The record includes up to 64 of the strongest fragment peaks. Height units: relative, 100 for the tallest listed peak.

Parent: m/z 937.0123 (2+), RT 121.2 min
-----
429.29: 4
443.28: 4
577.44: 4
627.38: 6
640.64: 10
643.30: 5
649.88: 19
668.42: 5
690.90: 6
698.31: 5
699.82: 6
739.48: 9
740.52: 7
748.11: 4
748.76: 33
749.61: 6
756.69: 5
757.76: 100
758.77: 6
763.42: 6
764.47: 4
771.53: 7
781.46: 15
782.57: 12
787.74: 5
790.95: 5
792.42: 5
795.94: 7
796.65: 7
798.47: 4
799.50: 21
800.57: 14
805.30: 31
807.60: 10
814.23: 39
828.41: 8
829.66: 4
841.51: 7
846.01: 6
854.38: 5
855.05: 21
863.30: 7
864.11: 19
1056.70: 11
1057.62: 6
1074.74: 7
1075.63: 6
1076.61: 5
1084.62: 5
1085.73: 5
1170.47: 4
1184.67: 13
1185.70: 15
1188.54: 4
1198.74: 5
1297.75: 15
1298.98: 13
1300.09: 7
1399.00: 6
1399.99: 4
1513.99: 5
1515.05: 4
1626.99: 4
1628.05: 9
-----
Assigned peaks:
* 429.29 = b4
* 668.42 = b6-H2O
* 757.76 = b13^2+
* 771.53 = a7
* 781.46 = b7-H2O
* 799.50 = b7
* 800.57 = b7 isotope
* 814.23 = b14^2+
* 1056.70 = b9
* 1074.74 = y9
* 1075.63 = y9 isotope
* 1184.67 = b10
* 1297.75 = b11
* 1513.99 = b13
* 1515.05 = b13 isotope
* 1626.99 = b14
Ranking:
  TLTIEQLKEQLTDIVE | 0.99
Modified residues: none
Calculated monoisotopic mass: 1872.0092 Da
Matched intensity: 40%
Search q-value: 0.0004
Precursor neutral mass: 1872.010 Da

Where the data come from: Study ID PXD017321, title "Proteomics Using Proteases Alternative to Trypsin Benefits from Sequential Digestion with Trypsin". Sample from Schizosaccharomyces pombe OY26. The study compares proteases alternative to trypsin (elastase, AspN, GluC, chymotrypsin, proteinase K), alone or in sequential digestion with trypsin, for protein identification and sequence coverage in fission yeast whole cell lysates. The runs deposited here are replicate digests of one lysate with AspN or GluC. Sample details: strain: oy26; material: whole cell lysate; extract: in-gel digest with GluC. The proteins were cleaved with Glu-C. Precursors were fragmented using CID; instrument: LTQ Orbitrap Elite. The fragment scans are low resolution (about ±0.5 m/z).